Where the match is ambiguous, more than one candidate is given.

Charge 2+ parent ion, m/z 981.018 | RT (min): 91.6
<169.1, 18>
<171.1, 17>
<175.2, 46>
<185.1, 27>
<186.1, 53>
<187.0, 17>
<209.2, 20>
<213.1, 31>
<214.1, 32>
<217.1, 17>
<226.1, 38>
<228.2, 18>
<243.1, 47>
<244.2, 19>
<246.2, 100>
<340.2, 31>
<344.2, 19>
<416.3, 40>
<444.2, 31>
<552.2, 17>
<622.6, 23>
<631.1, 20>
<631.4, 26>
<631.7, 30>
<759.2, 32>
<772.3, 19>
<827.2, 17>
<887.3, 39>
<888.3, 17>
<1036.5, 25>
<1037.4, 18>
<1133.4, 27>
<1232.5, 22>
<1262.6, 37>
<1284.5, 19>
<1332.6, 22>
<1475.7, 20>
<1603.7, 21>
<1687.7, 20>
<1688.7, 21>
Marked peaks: 246.2 y2, 416.3 y4, 226.1 b2, 772.3 b7, 887.3 b8, 631.4 b11 2+, 228.2 y2-H2O, 209.2 b2-NH3, 1332.6 a12, 1687.7 a16, 888.3 b8 iso1
Peptide matches: {"KPGMDRSDLFNVNAGIVK": "90%"}
Molecular formula: C85H141N25O26S | Calculated mass: 1960.0200 Da | Protein's organism: Escherichia coli | Residues the ladder does not order: K1-P2, G3-S7, L9-N11, V12-A14, G15-I16, V17-K18

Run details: Sample organism: Escherichia coli. The sample: material: cells. Digest: trypsin. Measured on Orbitrap Fusion Lumos. Fragments were measured at unit resolution, so match them within 0.5 m/z.